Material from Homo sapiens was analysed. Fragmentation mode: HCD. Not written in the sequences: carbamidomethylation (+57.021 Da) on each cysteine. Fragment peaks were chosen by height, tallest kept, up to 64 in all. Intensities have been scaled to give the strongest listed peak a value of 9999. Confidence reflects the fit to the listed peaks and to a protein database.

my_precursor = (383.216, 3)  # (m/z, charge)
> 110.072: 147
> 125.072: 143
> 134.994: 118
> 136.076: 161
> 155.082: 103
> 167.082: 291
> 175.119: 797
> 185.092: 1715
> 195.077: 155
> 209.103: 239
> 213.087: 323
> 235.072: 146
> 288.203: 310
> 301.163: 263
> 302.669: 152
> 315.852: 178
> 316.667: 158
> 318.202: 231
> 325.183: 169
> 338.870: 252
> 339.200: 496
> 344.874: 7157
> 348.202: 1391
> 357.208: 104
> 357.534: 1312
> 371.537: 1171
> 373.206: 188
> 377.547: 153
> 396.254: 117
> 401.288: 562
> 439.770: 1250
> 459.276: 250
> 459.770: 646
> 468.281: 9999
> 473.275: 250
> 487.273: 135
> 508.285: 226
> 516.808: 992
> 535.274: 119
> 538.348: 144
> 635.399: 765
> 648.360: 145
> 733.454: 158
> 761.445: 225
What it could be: {"DPGSRPHLIR": "99%"}
Chemical formula: C49H82N18O14
Matched intensity: 80%
Bonds covered: 9 of 9
Source protein: Myelin basic protein (MBP, P02686)
Peaks accounted for: 110.072: immonium H | 155.082: internal-PG | 175.119: y1 | 185.092: a2 | 195.077: b2-H2O | 213.087: b2 | 288.203: y2 | 301.163: internal-GSR | 318.202: y5(2+) | 344.874: y9(3+) | 348.202: internal-PHL | 396.254: y6(2+) | 401.288: y3 | 439.770: y7(2+) | 459.276: y8-H2O(2+) | 459.770: y8-NH3(2+) | 468.281: y8(2+) | 516.808: y9(2+) | 538.348: y4 | 635.399: y5